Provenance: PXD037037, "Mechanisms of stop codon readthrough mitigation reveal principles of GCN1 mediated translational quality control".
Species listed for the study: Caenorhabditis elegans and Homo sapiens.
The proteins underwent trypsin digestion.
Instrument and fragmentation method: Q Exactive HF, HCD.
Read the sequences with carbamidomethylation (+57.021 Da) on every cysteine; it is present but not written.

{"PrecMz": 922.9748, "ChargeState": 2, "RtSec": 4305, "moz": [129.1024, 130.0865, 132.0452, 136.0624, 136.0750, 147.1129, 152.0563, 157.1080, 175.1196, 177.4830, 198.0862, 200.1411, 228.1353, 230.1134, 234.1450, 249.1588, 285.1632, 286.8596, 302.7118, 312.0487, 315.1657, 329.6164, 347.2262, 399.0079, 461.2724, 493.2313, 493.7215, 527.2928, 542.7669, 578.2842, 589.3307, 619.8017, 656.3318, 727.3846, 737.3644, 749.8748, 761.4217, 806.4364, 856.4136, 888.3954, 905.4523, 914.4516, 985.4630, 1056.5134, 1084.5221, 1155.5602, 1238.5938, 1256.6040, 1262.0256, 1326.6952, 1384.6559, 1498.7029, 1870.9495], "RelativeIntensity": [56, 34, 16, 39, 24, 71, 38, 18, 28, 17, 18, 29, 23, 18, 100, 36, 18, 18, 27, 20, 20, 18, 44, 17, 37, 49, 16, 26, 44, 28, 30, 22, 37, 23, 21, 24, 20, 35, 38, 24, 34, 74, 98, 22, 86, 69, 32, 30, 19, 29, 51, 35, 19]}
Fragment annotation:
m/z 147.1129: y1
m/z 234.1450: y2
m/z 347.2262: y3
m/z 461.2724: y4
m/z 589.3307: y5
m/z 761.4217: y7
m/z 285.1632: b2
m/z 527.2928: b4
m/z 656.3318: b5
m/z 727.3846: b6
m/z 856.4136: b7
m/z 985.4630: b8
m/z 493.2313: b8++
m/z 1084.5221: b9
m/z 542.7669: b9++
m/z 1155.5602: b10
m/z 578.2842: b10++
m/z 1256.6040: b11
m/z 1384.6559: b12
m/z 1498.7029: b13
m/z 749.8748: b13++
m/z 129.1024: y1-H2O
m/z 130.0865: y1-NH3
m/z 1238.5938: b11-H2O
m/z 619.8017: b11-H2O++
m/z 914.4516: p-NH3++
m/z 228.1353: int NL
m/z 230.1134: int TQ
m/z 315.1657: int NLS
Proposed sequence: RQIEEAEEVATQNLSK
Estimated probability: 99%
Mods: none
Molecular formula: C76H129N23O30
Mass error: +4.1 ppm
Matched intensity: 68%
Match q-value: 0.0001
From protein: Myosin-1 (myo-1, P02567)
Location: 1887-1902
Protein's organism: Caenorhabditis elegans
Precursor neutral mass: 1843.935 Da
Residues whose order the peaks leave open: R1-Q2, I3-E4